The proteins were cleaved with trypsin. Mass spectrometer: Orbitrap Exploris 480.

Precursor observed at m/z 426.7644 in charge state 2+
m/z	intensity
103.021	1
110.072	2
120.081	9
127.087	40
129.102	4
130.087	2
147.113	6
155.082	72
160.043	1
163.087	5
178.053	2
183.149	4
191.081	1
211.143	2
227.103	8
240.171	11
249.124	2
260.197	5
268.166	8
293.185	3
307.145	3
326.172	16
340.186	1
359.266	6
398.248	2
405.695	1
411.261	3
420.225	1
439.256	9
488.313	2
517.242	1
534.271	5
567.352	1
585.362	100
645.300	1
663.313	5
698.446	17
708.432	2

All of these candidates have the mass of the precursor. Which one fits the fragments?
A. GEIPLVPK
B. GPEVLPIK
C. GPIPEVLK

Choice C, GPIPEVLK. Ion types: b and y; matched: 2 for A, 5 for B and 10 for C.

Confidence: very strong
Fragment ions: 147.113: y1, 260.197: y2, 359.266: y3, 488.313: y4, 585.362: y5, 293.185: y5++, 698.446: y6, 398.248: y7++, 155.082: b2, 268.166: b3, 129.102: y1-H2O, 130.087: y1-NH3, 567.352: y5-H2O, 127.087: a2, 240.171: a3, 183.149: internal-PI-CO, 211.143: internal-PI, 227.103: internal-PE, 326.172: internal-PEV, 340.186: internal-IPE, 439.256: internal-IPEV